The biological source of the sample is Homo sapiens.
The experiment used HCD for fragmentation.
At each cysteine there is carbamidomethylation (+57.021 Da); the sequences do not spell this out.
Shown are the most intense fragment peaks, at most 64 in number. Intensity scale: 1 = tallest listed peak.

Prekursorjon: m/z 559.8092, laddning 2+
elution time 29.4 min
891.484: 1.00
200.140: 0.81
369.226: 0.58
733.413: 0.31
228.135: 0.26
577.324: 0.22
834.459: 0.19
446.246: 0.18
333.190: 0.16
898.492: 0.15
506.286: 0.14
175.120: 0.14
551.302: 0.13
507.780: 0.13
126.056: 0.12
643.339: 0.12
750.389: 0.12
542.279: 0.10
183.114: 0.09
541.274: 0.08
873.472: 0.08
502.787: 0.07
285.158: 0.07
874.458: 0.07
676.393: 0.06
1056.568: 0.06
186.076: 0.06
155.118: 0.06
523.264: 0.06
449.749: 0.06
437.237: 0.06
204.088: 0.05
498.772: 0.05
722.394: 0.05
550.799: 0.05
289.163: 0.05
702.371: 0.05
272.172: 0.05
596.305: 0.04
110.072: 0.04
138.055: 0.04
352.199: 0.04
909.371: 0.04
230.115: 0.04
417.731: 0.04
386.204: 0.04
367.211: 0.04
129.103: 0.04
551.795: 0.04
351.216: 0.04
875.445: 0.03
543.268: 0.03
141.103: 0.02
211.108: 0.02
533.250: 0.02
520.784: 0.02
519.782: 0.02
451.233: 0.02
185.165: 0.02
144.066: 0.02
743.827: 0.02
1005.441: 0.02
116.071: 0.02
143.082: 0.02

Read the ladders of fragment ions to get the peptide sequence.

Converting the precursor at m/z 559.8092 (2+) to neutral mass gives 1117.604 Da.

y ions, from the C-terminus, starting at water plus a proton (19.018):
y1 175.120: +156.102 = R
y2 272.172: +97.052 = P
y3 369.226: +97.054 = P
y4 506.286: +137.060 = H
y5 577.324: +71.038 = A
y6 676.393: +99.069 = V
y7 733.413: +57.020 = G
y8 834.459: +101.046 = T
y9 891.484: +57.025 = G
What is left from the last y ion to MH+: 227.13 = possibly A + R, or L/I + N, or Q + V (order not shown)

b series, read from the N-terminus, starting from a proton (1.007):
b2 228.135: +227.128 = possibly A + R, or L/I + N, or Q + V (order not shown)
b3 285.158: +57.023 = G
b4 386.204: +101.046 = T
b? 750.389: +364.185 = unidentified residues
Step from the last b ion to MH+ less water: 350.21 = unidentified residues

Combined: [gap 227.128]GTGVAHPPR. These steps give only the mass of each gap.

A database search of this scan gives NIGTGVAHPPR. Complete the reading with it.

Gap 227.128 -> NI (227.127)
Whole peptide: calculated 1117.599 Da, measured 1117.604.

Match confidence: 99%
Peak labels:
| m/z | ion |
|---|---|
| 110.072 | H immonium |
| 175.120 | y_1 |
| 200.140 | a_2 |
| 211.108 | b_2-NH3 |
| 228.135 | b_2 |
| 272.172 | y_2 |
| 285.158 | b_3 |
| 289.163 | y_5++ |
| 351.216 | y_3-H2O |
| 352.199 | y_3-NH3 |
| 367.211 | y_7++ |
| 369.226 | y_3 |
| 386.204 | b_4 |
| 417.731 | y_8++ |
| 437.237 | y_9-H2O++ |
| 446.246 | y_9++ |
| 502.787 | y_10++ |
| 506.286 | y_4 |
| 550.799 | p-H2O++ |
| 551.302 | p-NH3++ |
| 577.324 | y_5 |
| 596.305 | b_7-NH3 |
| 676.393 | y_6 |
| 722.394 | a_8 |
| 733.413 | y_7 |
| 750.389 | b_8 |
| 834.459 | y_8 |
| 873.472 | y_9-H2O |
| 874.458 | y_9-NH3 |
| 891.484 | y_9 |